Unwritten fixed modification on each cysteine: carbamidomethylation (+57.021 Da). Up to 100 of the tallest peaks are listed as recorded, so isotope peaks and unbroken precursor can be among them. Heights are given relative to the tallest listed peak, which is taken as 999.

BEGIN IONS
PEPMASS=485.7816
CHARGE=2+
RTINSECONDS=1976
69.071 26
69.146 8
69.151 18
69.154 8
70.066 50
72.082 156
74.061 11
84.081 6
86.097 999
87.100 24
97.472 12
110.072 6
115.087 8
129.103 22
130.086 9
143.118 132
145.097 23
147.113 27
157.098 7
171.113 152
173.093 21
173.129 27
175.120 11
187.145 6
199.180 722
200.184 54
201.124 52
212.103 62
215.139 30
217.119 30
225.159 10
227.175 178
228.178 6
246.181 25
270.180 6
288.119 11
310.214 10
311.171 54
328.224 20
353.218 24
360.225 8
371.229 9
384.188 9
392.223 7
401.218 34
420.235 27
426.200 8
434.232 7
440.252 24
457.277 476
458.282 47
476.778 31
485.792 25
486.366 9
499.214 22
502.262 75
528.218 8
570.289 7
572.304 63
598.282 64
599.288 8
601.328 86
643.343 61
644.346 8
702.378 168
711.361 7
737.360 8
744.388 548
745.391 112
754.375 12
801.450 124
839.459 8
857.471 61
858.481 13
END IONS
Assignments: y1 +K at 147.113 | y2 +V at 246.181 | y3 +N at 360.225 | y4 +P at 457.277 | y5 +D at 572.304 | y6 +A at 643.343 | y7 +T at 744.388 | y8 +I at 857.471 | b2 +II at 227.175 | b3 +T at 328.224 | y1-H2O at 129.103 | y1-NH3 at 130.086 | y4-NH3 at 440.252 | y8-H2O at 839.459 | y8-H2O²⁺ at 420.235 | b3-H2O at 310.214 | a2 at 199.180 | p-H2O²⁺ at 476.778 | internal TA-CO at 145.097 | internal TA at 173.093 | internal IT-CO at 187.145 | internal PN at 212.103 | internal IT at 215.139 | internal TAD at 288.119 | internal PNV at 311.171 | internal DPNV at 426.200 | imm. P at 70.066 | imm. V at 72.082 | imm. T at 74.061 | imm. K-NH3 at 84.081 | imm. L/I at 86.097 | imm. L/I M+1 at 87.100 | a2 M+1 at 200.184 | b2 M+1 at 228.178 | y4 M+1 at 458.282 | y6 M+1 at 644.346 | y7 M+1 at 745.391 | y8 M+1 at 858.481
Hits: {"IITADPNVK": "very strong"}
Formula: C43H75N11O14
Bonds covered: 8 of 8
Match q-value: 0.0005
Residues whose order the peaks leave open: none

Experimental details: Material from Methylocystis hydrogenophila was analysed. Sample conditions: strain: SC2; material: cells. The sample was digested using trypsin. MS instrument: Q Exactive.